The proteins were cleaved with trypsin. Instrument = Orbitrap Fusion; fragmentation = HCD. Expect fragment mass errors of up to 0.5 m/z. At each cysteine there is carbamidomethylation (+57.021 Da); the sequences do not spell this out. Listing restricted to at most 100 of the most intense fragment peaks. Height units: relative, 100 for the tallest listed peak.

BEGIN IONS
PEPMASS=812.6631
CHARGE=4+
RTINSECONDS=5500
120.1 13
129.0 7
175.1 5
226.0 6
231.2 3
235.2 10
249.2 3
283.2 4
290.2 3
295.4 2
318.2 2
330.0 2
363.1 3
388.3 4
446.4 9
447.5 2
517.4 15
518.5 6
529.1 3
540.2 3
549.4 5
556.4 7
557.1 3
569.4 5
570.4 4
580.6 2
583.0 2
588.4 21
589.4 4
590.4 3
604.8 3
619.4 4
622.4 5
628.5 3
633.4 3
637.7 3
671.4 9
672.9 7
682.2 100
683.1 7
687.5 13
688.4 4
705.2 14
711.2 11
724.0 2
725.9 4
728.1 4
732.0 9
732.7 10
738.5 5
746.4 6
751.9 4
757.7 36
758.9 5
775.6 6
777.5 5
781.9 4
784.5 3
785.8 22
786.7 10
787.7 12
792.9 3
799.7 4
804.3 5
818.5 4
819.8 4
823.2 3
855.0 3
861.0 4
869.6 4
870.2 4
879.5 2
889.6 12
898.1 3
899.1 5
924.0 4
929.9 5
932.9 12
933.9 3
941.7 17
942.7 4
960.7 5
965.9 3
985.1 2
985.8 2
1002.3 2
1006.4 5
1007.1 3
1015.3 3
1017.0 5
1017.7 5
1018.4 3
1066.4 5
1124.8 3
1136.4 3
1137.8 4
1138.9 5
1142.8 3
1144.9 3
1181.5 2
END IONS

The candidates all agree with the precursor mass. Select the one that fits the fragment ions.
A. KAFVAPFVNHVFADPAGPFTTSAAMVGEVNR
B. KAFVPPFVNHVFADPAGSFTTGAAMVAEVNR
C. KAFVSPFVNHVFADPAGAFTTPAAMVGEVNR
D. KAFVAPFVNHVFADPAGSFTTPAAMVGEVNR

B

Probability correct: 99%
Ions assigned: F immonium at 120.1 | y3 at 388.3 | b4 at 446.4 | b4 isotope at 447.5 | y4 at 517.4 | y4 isotope at 518.5 | y5 at 588.4 | y5 isotope at 589.4 | y6 at 687.5 | y6 isotope at 688.4 | b20 3+ at 711.2 | b22-H2O 3+ at 757.7 | b14 2+ at 785.8 | y7 at 818.5 | y8 at 889.6 | y19 2+ or b18-H2O 2+ at 932.9 | b18 2+ at 941.7 | y9 at 960.7 | y10 at 1017.7 | y22 2+ at 1124.8 | b10 at 1137.8